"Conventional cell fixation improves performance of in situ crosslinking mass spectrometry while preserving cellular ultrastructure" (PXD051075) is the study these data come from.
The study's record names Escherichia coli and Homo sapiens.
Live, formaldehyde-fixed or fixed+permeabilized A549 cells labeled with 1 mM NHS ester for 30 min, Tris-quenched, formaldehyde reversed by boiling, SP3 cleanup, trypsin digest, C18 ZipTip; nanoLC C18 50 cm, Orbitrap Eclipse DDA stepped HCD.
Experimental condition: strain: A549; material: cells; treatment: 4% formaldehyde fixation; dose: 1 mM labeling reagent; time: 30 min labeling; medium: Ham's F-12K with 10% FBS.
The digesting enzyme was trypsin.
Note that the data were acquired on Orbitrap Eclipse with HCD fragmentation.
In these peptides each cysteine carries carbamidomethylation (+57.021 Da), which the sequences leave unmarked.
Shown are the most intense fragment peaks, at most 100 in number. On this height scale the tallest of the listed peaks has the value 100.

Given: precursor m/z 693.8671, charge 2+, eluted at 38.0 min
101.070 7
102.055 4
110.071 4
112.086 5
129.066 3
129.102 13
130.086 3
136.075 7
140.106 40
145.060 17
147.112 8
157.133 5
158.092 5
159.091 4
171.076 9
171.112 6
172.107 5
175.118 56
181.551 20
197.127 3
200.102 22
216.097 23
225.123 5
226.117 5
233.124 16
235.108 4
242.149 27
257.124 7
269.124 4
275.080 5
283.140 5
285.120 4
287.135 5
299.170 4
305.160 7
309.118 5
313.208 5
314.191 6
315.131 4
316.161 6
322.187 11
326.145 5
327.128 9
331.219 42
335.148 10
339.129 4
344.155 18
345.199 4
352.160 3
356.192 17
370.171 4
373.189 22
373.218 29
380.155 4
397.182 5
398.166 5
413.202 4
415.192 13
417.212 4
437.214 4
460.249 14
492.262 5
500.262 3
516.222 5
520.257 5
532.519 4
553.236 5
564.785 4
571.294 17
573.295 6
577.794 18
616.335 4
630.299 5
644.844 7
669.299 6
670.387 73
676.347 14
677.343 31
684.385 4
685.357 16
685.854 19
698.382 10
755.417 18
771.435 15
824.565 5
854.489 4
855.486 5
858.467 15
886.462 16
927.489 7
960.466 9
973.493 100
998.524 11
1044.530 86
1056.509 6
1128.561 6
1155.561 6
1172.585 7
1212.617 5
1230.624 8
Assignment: GK[+56.0262]NCVAIAADRR
Chance of being right: 40%
Observed mass: 1385.720 Da
Annotation: y1 175.118; y2 331.219; y10(2+) 573.295; b2 242.149; b3 356.192; b4 516.222; b10 1056.509; b11 1212.617; y1-NH3 158.092; y2-H2O 313.208; y2-NH3 314.191; y4-NH3 500.262; y5-NH3 571.294; y7-NH3 755.417; y8-NH3 854.489; y10-NH3 1128.561; y10-NH3(2+) 564.785; b2-NH3 225.123; b6-NH3 669.299; parent-NH3(2+) 685.357; R-NH3 immonium 112.086; parent-NH3(2+) M+1 685.854